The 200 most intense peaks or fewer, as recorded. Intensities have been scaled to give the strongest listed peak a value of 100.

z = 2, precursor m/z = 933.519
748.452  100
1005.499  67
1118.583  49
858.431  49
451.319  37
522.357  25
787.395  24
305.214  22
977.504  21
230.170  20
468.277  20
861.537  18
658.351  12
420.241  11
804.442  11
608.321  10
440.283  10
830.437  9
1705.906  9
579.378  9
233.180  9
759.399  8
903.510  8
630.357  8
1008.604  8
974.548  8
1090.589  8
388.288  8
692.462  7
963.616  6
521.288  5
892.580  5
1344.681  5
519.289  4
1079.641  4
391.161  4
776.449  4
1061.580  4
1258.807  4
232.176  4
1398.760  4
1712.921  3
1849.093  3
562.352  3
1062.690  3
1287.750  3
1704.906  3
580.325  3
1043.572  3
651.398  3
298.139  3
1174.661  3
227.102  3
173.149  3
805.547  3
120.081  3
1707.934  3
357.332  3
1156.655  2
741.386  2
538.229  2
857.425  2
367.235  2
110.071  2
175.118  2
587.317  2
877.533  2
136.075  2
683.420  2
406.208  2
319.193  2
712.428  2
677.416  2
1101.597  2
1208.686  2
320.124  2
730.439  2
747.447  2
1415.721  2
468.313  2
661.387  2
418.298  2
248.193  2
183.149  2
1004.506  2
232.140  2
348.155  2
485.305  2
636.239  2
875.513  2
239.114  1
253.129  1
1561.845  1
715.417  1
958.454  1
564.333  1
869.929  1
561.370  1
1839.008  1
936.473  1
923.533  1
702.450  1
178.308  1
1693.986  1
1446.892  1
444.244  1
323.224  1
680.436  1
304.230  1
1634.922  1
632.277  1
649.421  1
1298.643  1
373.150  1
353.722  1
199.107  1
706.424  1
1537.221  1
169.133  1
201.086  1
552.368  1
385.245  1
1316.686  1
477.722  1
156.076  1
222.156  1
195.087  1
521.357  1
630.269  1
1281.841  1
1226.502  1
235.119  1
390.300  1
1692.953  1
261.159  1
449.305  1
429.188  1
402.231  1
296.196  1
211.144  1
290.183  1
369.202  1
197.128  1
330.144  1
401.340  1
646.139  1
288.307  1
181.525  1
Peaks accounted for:
451.319  y_1 +K[TMTpro]
522.357  y_2 +A
651.398  y_3 +E
748.452  y_4 +P
861.537  y_5 +L
1008.604  y_6 +F
1079.641  y_7 +A
1208.686  y_8 +E
1398.760  y_9 +W[Trp->Kynurenin]
468.277  b_1 +[TMTpro]-Y
658.351  b_2 +W[Trp->Kynurenin]
787.395  b_3 +E
858.431  b_4 +A
1005.499  b_5 +F
1118.583  b_6 +L
1344.681  b_8 +PE
1415.721  b_9 +A
730.439  y_4-H2O
440.283  a_1
630.357  a_2
759.399  a_3
830.437  a_4
977.504  a_5
1090.589  a_6
1316.686  a_8
183.149  LP-CO internal
199.107  PE-CO internal
201.086  EA internal
211.144  LP internal
227.102  PE internal
261.159  FL internal
298.139  PEA internal
320.124  W[Trp->Kynurenin]E internal
330.144  EAF-H2O internal
348.155  EAF internal
373.150  W[Trp->Kynurenin]EA-H2O internal
391.161  W[Trp->Kynurenin]EA internal
538.229  W[Trp->Kynurenin]EAF internal
120.081  F immonium
136.075  Y immonium
305.214  whole tag
Candidates:
  [TMTpro]-YW[Trp->Kynurenin]EAFLPEAK[TMTpro] 90%
Theoretical neutral mass: 1865.0220 Da
Matched intensity: 65%
Backbone bonds with an ion: 9 of 9
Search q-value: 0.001
Neutral mass: 1865.023 Da
Order not shown by the fragments: none

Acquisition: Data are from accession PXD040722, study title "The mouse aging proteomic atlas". organism=Mus musculus. Sample details: strain: C57BL/6J; genotype: wild type; mixed in run: ages 6, 15, 24 and 30 months. Protease: trypsin. Which instrument? Orbitrap Fusion Lumos.